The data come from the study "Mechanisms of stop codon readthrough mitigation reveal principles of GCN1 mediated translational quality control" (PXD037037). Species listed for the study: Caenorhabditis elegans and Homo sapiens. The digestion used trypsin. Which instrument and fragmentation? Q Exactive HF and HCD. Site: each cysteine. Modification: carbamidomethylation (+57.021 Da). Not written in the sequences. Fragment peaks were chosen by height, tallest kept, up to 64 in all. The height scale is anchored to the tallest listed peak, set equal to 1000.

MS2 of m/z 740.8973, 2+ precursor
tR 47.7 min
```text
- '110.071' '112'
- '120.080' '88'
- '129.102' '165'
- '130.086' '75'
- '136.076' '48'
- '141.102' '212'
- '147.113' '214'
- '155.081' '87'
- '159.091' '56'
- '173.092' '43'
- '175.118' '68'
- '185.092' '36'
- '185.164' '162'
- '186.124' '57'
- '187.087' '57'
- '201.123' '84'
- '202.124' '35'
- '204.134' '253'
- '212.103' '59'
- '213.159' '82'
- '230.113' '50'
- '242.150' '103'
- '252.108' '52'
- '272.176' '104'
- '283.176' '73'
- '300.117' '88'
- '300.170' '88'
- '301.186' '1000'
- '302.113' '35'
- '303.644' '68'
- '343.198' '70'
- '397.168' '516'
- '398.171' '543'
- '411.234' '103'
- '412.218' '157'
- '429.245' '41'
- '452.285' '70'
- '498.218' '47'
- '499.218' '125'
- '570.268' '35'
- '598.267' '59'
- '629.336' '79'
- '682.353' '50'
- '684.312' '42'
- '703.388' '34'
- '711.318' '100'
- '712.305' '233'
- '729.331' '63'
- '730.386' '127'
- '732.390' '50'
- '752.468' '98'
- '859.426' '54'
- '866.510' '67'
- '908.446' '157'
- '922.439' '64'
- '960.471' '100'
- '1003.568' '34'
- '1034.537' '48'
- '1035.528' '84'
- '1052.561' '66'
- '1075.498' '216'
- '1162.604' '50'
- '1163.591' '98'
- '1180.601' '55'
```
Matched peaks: [(147.113, "y1"), (204.134, "y2"), (301.186, "y3"), (429.245, "y4"), (752.468, "y7"), (866.510, "y8"), (1003.568, "y9"), (230.113, "b2"), (729.331, "b6"), (1180.601, "b10"), (129.102, "y1-18"), (130.086, "y1-17"), (186.124, "y2-18"), (283.176, "y3-18"), (411.234, "y4-18"), (412.218, "y4-17"), (212.103, "b2-18"), (598.267, "b5-17"), (711.318, "b6-18"), (712.305, "b6-17"), (922.439, "b8-17"), (1034.537, "b9-18"), (1035.528, "b9-17"), (1162.604, "b10-18"), (1163.591, "b10-17"), (732.390, "prec-17(2+)"), (155.081, "internal-PG"), (242.150, "internal-LQ"), (252.108, "internal-HN"), (452.285, "internal-PLLQ"), (110.071, "immonium H"), (120.080, "immonium F")]
First choice: QTFTHNPLLQPGK, probability 99%
Mods: none; Elemental formula: C67H105N19O19; Intensity explained: 52%; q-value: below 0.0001; Protein's organism: Homo sapiens; Order not fixed by the main ion series: Q1-T2, F3-T4, P7-L9